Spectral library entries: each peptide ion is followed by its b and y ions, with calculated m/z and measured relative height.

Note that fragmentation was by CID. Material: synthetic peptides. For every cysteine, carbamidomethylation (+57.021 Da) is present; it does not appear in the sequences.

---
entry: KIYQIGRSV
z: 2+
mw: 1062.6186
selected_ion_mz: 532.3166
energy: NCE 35
peak_list:
  205.118: 0.014  # y2
  242.186: 0.063  # b2
  266.166: 0.002  # y5^2+
  267.158: 0.002  # b4^2+
  330.195: 0.004  # y6^2+
  352.211: 0.001  # b6^2+
  361.219: 0.040  # y3
  405.250: 0.076  # b3
  411.727: 0.019  # y7^2+
  418.241: 0.351  # y4
  430.261: 0.097  # b7^2+
  468.269: 0.023  # y8^2+
  473.777: 0.080  # b8^2+
  531.325: 0.001  # y5
  533.308: 0.001  # b4
  646.392: 0.088  # b5
  659.383: 0.208  # y6
  703.414: 0.013  # b6
  822.447: 1.000  # y7
  859.515: 0.011  # b7
  935.531: 0.389  # y8
  946.547: 0.015  # b8

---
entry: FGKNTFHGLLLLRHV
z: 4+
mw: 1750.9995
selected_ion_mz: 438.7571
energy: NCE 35
peak_list:
  137.754: 0.001  # y3^3+
  167.100: 0.001  # b3^2+
  205.097: 0.026  # b2
  206.127: 0.005  # y3^2+
  213.143: 0.001  # y5^3+
  224.121: 0.001  # b4^2+
  250.838: 0.001  # y6^3+
  255.145: 0.032  # y2
  262.669: 0.031  # y4^2+
  274.645: 0.004  # b5^2+
  278.142: 0.003  # b7^3+
  297.149: 0.004  # b8^3+
  307.540: 0.004  # y8^3+
  319.211: 0.046  # y5^2+
  348.179: 0.019  # b6^2+
  353.226: 0.257  # y9^3+
  372.538: 0.009  # b10^3+
  375.753: 0.041  # y6^2+
  402.249: 0.202  # y10^3+
  411.246: 0.163  # y3
  416.709: 0.087  # b7^2+
  432.295: 0.007  # y7^2+
  445.219: 0.019  # b8^2+
  447.235: 0.010  # b4
  460.806: 0.282  # y8^2+
  473.945: 0.057  # y12^3+
  499.961: 0.126  # b13^3+
  501.761: 0.121  # b9^2+
  516.644: 0.133  # y13^3+
  524.330: 0.226  # y4
  529.335: 0.336  # y9^2+
  535.651: 0.371  # y14^3+
  545.647: 1.000  # b14^3+
  548.283: 0.050  # b5
  558.303: 0.323  # b10^2+
  602.869: 0.038  # y10^2+
  614.846: 0.122  # b11^2+
  637.414: 0.104  # y5
  653.393: 0.024  # y11^2+
  671.388: 0.015  # b12^2+
  695.351: 0.041  # b6
  710.415: 0.126  # y12^2+
  749.438: 0.183  # b13^2+
  750.498: 0.092  # y6
  774.462: 0.001  # y13^2+
  832.410: 0.005  # b7
  863.583: 0.010  # y7
  889.432: 0.001  # b8
  920.604: 0.016  # y8
  1002.516: 0.003  # b9
  1057.663: 0.001  # y9
  1115.600: 0.002  # b10
  1228.684: 0.001  # b11

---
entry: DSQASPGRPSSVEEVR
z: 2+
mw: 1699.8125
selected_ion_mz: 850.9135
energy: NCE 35
peak_list:
  274.187: 0.090  # y2
  331.125: 0.007  # b3
  400.188: 0.002  # b8^2+
  402.162: 0.011  # b4
  403.230: 0.034  # y3
  448.715: 0.001  # b9^2+
  489.194: 0.006  # b5
  492.231: 0.001  # b10^2+
  529.783: 0.003  # y9^2+
  532.273: 0.005  # y4
  558.294: 0.004  # y10^2+
  585.281: 0.001  # b12^2+
  586.247: 0.003  # b6
  606.820: 0.033  # y11^2+
  631.341: 0.009  # y5
  643.268: 0.003  # b7
  649.802: 0.002  # b13^2+
  650.336: 0.026  # y12^2+
  685.855: 0.018  # y13^2+
  718.373: 0.010  # y6
  749.884: 0.016  # y14^2+
  763.858: 0.004  # b15^2+
  793.400: 1.000  # y15^2+
  799.369: 0.056  # b8
  805.405: 0.006  # y7
  896.422: 0.002  # b9
  902.458: 0.146  # y8
  983.454: 0.007  # b10
  1058.559: 0.001  # y9
  1070.486: 0.006  # b11
  1115.580: 0.002  # y10
  1169.555: 0.014  # b12
  1212.633: 0.005  # y11
  1298.597: 0.060  # b13
  1299.665: 0.030  # y12
  1427.640: 0.176  # b14
  1498.761: 0.008  # y14
  1526.708: 0.036  # b15

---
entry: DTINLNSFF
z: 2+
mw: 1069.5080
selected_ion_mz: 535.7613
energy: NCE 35
peak_list:
  166.086: 0.207  # y1
  217.082: 0.024  # b2
  313.155: 0.166  # y2
  330.166: 0.010  # b3
  400.187: 0.201  # y3
  444.209: 0.259  # b4
  514.230: 1.000  # y4
  557.293: 0.335  # b5
  627.314: 0.042  # y5
  671.336: 0.318  # b6
  741.357: 0.055  # y6
  758.368: 0.163  # b7
  854.441: 0.012  # y7
  905.436: 0.387  # b8